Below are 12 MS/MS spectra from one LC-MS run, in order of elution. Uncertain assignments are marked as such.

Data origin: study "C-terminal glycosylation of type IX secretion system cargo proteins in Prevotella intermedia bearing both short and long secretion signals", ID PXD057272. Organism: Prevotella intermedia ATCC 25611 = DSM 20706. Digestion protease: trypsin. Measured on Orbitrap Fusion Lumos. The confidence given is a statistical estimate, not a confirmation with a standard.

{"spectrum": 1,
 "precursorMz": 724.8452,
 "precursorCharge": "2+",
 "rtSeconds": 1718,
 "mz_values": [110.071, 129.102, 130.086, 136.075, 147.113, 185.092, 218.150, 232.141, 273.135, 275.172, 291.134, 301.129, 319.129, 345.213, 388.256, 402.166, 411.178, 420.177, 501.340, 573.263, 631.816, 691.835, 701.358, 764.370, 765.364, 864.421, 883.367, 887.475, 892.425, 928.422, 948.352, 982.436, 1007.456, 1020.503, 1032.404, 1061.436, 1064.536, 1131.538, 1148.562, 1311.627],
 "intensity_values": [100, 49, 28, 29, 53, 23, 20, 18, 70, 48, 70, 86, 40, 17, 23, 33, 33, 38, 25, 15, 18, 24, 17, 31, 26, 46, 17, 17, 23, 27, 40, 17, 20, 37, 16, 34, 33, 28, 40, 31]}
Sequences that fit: no confident match
Neutral mass: 1447.676 Da

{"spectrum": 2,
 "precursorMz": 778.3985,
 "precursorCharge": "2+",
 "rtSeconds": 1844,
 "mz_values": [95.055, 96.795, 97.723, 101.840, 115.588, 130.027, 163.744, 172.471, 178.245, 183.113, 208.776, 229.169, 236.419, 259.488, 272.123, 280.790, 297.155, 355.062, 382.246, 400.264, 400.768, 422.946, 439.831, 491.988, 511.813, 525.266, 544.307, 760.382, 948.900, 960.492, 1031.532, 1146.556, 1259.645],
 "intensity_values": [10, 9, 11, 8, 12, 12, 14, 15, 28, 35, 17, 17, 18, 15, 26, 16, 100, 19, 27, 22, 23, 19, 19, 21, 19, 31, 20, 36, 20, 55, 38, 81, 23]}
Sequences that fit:
1) [+26.0157]-VGNIDATVC[+57.0215]AERPK (medium, 80%)
2) none of these (very low, 20%)
Neutral mass: 1554.782 Da
Annotated peaks:
m/z 400.264: y3+
m/z 760.382: y6+
m/z 960.492: y8+
m/z 1031.532: y9+
m/z 1146.556: y10+
m/z 1259.645: y11+
m/z 183.113: b2+
m/z 297.155: b3+
m/z 525.266: b5+

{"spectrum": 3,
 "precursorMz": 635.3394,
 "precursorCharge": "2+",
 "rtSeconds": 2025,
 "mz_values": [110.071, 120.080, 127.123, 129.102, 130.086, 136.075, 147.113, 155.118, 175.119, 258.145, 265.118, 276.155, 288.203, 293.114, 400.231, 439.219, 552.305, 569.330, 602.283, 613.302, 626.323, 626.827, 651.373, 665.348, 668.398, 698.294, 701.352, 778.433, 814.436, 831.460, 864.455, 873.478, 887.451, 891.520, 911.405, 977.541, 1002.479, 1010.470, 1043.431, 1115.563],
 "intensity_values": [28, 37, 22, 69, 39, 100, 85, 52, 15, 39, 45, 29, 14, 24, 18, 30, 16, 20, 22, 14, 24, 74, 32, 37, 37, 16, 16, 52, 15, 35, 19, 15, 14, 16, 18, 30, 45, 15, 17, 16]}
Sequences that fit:
1) [+26.0157]-KLDSVVYYEK (fairly high, 90%)
Mods: an acetaldehyde adduct on the N-terminus
Calculated monoisotopic mass: 1268.6653 Da
Intensity explained: 69%
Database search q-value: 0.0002
Neutral mass: 1268.664 Da
Annotated peaks:
m/z 147.113: y1+
m/z 276.155: y2+
m/z 439.219: y3+
m/z 602.283: y4+
m/z 701.352: y5+
m/z 887.451: y7+
m/z 1002.479: y8+
m/z 1115.563: y9+
m/z 155.118: b1+
m/z 569.330: b5+
m/z 668.398: b6+
m/z 831.460: b7+
m/z 129.102: y1-H2O+
m/z 130.086: y1-NH3+
m/z 258.145: y2-H2O+
m/z 552.305: b5-NH3+
m/z 651.373: b6-NH3+
m/z 814.436: b7-NH3+
m/z 127.123: a1+
m/z 626.827: parent-NH3++
m/z 265.118: YE-CO internal
m/z 293.114: YE internal
m/z 136.075: immonium Y

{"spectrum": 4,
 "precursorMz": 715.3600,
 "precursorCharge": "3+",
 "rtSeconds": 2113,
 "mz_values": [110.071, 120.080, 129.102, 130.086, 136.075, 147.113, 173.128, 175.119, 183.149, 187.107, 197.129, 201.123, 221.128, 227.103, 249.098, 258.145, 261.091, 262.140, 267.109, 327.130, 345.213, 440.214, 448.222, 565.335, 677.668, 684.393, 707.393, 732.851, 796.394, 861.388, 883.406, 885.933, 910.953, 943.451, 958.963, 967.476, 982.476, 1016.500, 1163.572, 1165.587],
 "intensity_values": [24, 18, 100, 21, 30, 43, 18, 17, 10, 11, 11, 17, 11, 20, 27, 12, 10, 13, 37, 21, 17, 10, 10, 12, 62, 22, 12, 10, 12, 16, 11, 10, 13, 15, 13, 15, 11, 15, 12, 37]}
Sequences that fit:
1) IPNDLKDVTDEERE[+14.0157]TIDK (very low, 10%)
2) IPNDLKDVTDE[+14.0157]ERETIDK (very low, 10%)
3) IPNDLKDVTDEE[+14.0157]RETIDK (very low, 10%)
4) none of these (medium, 70%)
Neutral mass: 2143.058 Da
Annotated peaks, assuming the first:
m/z 147.113: y1+
m/z 262.140: y2+
m/z 796.394: y13++
m/z 967.476: y16++
m/z 677.668: y17+++
m/z 440.214: b4+
m/z 129.102: y1-H2O+
m/z 130.086: y1-NH3+
m/z 958.963: y16-NH3++
m/z 183.149: a2+

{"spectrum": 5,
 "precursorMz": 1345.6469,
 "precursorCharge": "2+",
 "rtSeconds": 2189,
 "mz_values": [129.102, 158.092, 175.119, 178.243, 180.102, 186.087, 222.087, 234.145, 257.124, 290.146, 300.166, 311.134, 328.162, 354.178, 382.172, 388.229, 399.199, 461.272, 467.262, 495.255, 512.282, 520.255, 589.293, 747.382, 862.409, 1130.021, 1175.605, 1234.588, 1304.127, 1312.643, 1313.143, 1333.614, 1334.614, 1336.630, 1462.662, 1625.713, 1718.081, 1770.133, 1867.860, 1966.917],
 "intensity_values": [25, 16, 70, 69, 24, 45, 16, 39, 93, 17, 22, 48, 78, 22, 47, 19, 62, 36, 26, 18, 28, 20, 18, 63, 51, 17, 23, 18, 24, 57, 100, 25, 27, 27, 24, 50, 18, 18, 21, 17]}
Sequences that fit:
1) IM[+15.9949]LGGSFVNKYENNKDDNIMVDR selected as M+2 (fairly high, 90%)
Mods: oxidation on M2
Molecular formula: C114H182N32O39S2
Calculated monoisotopic mass: 2687.2683 Da
Intensity explained: 39%
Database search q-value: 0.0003
Neutral mass: 2689.279 Da (M+2 peak)
Annotated peaks:
m/z 175.119: y1+
m/z 290.146: y2+
m/z 520.255: y4+
m/z 747.382: y6+
m/z 862.409: y7+
m/z 1333.614: y11+
m/z 1462.662: y12+
m/z 1625.713: y13+
m/z 1867.860: y15+
m/z 1966.917: y16+
m/z 158.092: y1-NH3+
m/z 1312.643: parent-CH4SO++
m/z 1313.143: parent-CH4SO++ isotope
m/z 1334.614: y11+ isotope

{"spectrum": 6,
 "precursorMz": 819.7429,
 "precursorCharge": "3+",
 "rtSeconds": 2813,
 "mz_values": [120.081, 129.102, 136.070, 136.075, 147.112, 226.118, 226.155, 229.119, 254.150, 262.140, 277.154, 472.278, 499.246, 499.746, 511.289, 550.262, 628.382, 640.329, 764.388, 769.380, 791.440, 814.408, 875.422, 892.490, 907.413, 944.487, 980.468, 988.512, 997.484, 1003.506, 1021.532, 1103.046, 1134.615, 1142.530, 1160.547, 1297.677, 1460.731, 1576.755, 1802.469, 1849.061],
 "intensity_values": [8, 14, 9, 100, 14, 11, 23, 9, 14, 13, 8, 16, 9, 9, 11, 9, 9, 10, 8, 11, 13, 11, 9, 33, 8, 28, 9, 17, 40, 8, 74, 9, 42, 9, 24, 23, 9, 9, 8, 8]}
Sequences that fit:
1) [+26.0157]-NLKEEEIDYYIETYRPLDK (fairly high, 85%)
2) none of these (very low, 15%)
Mods: an acetaldehyde adduct on the N-terminus
Calculated monoisotopic mass: 2456.2111 Da
Intensity explained: 77%
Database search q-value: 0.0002
Neutral mass: 2456.207 Da
Annotated peaks:
m/z 147.112: y1+
m/z 262.140: y2+
m/z 472.278: y4+
m/z 628.382: y5+
m/z 791.440: y6+
m/z 892.490: y7+
m/z 1021.532: y8+
m/z 1134.615: y9+
m/z 1297.677: y10+
m/z 1460.731: y11+
m/z 254.150: b2+
m/z 511.289: b4+
m/z 640.329: b5+
m/z 769.380: b6+
m/z 997.484: b8+
m/z 499.246: b8++
m/z 1160.547: b9+
m/z 129.102: y1-H2O+
m/z 1142.530: b9-H2O+
m/z 226.155: a2+
m/z 229.119: ID internal
m/z 277.154: YI internal
m/z 550.262: ETYR internal
m/z 136.075: immonium Y
m/z 499.746: b8++ isotope

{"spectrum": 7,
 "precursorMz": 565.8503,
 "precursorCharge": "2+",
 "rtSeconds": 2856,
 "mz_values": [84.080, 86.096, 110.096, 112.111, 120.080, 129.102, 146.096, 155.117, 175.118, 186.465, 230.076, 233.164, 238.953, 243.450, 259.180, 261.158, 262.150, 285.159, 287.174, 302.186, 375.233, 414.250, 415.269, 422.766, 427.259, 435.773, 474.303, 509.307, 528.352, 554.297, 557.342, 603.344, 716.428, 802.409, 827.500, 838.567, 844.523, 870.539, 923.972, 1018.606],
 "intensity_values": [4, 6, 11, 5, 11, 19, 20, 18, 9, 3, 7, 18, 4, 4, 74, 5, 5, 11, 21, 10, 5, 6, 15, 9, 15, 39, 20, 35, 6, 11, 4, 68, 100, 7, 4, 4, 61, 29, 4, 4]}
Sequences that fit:
1) [+26.0157]-LFKIEVISR (low, 45%)
2) none of these (low, 55%)
Neutral mass: 1129.686 Da
Annotated peaks:
m/z 175.118: y1+
m/z 262.150: y2+
m/z 375.233: y3+
m/z 474.303: y4+
m/z 603.344: y5+
m/z 716.428: y6+
m/z 844.523: y7+
m/z 422.766: y7++
m/z 287.174: b2+
m/z 415.269: b3+
m/z 528.352: b4+
m/z 827.500: y7-NH3+
m/z 414.250: y7-NH3++
m/z 112.111: a1+
m/z 259.180: a2+
m/z 84.080: immonium K-NH3
m/z 86.096: immonium L/I
m/z 120.080: immonium F

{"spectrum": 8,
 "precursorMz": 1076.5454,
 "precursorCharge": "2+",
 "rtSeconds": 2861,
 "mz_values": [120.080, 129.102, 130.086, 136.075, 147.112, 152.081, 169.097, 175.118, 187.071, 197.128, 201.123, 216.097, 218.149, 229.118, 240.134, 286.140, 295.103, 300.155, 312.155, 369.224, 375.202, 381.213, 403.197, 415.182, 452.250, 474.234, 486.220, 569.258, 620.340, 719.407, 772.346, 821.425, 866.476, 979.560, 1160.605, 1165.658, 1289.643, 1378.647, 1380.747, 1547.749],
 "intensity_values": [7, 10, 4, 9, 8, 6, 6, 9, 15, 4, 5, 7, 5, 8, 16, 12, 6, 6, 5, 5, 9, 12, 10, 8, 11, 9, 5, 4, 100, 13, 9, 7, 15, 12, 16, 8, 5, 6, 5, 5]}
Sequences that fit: no reliable match
Neutral mass: 2151.076 Da

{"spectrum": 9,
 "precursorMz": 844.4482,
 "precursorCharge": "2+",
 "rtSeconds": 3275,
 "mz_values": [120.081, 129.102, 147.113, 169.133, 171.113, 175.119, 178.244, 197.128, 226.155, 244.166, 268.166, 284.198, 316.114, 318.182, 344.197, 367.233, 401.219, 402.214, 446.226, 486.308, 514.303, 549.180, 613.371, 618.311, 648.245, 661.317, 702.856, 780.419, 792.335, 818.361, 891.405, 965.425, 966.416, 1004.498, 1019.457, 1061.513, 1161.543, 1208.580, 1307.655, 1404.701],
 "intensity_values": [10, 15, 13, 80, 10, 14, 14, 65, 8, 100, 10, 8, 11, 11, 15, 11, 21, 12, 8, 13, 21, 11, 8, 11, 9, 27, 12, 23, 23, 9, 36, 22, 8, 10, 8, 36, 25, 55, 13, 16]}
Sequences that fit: not identified
Neutral mass: 1686.882 Da

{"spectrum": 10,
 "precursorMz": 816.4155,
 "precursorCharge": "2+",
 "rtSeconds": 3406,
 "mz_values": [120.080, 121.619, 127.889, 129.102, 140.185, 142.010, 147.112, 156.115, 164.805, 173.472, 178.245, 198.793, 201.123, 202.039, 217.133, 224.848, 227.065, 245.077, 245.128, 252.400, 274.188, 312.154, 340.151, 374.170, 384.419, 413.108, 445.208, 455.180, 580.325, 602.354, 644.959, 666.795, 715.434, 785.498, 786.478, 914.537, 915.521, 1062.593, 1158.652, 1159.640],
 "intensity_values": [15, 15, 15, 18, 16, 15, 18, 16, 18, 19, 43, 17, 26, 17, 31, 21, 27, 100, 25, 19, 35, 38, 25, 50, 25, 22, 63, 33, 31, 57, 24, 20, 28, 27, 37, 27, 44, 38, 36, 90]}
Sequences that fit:
1) EDIDPFEAIIQN[+0.9840]VK (low, 50%)
2) EDIDPFEAIIQ[+0.9840]NVK (low, 45%)
Neutral mass: 1630.816 Da
Annotated peaks, assuming the first:
m/z 147.112: y1+
m/z 602.354: y5+
m/z 715.434: y6+
m/z 786.478: y7+
m/z 915.521: y8+
m/z 1062.593: y9+
m/z 1159.640: y10+
m/z 580.325: y10++
m/z 245.077: b2+
m/z 129.102: y1-H2O+
m/z 227.065: b2-H2O+
m/z 340.151: b3-H2O+
m/z 455.180: b4-H2O+
m/z 217.133: PF-CO internal
m/z 245.128: PF internal
m/z 374.170: PFE internal
m/z 445.208: PFEA internal
m/z 120.080: immonium F

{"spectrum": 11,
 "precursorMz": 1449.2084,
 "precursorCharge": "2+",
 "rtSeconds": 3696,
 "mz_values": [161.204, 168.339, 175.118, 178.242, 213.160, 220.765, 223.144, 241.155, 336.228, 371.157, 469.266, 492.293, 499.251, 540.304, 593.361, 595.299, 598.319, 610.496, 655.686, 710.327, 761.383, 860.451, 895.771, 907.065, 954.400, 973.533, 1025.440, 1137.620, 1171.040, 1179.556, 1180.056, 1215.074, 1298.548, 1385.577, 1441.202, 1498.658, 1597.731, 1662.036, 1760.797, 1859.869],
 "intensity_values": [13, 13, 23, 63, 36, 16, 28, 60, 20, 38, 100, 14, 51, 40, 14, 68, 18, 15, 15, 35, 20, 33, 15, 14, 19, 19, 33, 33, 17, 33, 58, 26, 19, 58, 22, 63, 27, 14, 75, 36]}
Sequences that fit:
1) [+26.0157]-ITLDAPGTDKVYVLSC[+57.0215]IAEDDSWFR (fairly high, 90%)
Mods: an acetaldehyde adduct on the N-terminus and carbamidomethylation on C16
Calculated monoisotopic mass: 2896.3953 Da
Intensity explained: 77%
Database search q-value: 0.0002
Neutral mass: 2896.402 Da
Annotated peaks:
m/z 175.118: y1+
m/z 595.299: y4+
m/z 710.327: y5+
m/z 954.400: y7+
m/z 1025.440: y8+
m/z 1298.548: y10+
m/z 1385.577: y11+
m/z 1498.658: y12+
m/z 1597.731: y13+
m/z 1760.797: y14+
m/z 1859.869: y15+
m/z 1179.556: y20++
m/z 1215.074: y21++
m/z 241.155: b2+
m/z 469.266: b4+
m/z 540.304: b5+
m/z 1137.620: b11+
m/z 1171.040: y20-NH3++
m/z 223.144: b2-H2O+
m/z 336.228: b3-H2O+
m/z 213.160: a2+
m/z 371.157: PGTD internal
m/z 499.251: PGTDK internal
m/z 598.319: PGTDKV internal
m/z 1180.056: y20++ isotope

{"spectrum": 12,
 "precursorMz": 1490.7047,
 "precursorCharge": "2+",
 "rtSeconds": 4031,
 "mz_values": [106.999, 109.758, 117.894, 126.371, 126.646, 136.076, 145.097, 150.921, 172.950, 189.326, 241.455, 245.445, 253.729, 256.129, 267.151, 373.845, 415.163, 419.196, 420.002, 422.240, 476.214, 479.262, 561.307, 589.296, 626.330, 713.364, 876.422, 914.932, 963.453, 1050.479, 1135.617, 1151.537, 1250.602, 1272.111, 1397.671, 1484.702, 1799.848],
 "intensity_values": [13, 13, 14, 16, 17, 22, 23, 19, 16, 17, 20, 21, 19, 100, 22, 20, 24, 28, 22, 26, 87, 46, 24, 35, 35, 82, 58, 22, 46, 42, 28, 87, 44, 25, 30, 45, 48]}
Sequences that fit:
1) [+26.0157]-TQYGLGDGSYLSDLSFVTSSYSFGFGAK (fairly high, 90%)
Mods: an acetaldehyde adduct on the N-terminus
Calculated monoisotopic mass: 2979.3814 Da
Intensity explained: 70%
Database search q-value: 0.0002
Neutral mass: 2979.395 Da
Annotated peaks:
m/z 422.240: y4+
m/z 479.262: y5+
m/z 626.330: y6+
m/z 713.364: y7+
m/z 876.422: y8+
m/z 963.453: y9+
m/z 1050.479: y10+
m/z 1151.537: y11+
m/z 1250.602: y12+
m/z 1397.671: y13+
m/z 1484.702: y14+
m/z 1799.848: y17+
m/z 256.129: b2+
m/z 419.196: b3+
m/z 476.214: b4+
m/z 589.296: b5+
m/z 561.307: a5+
m/z 136.076: immonium Y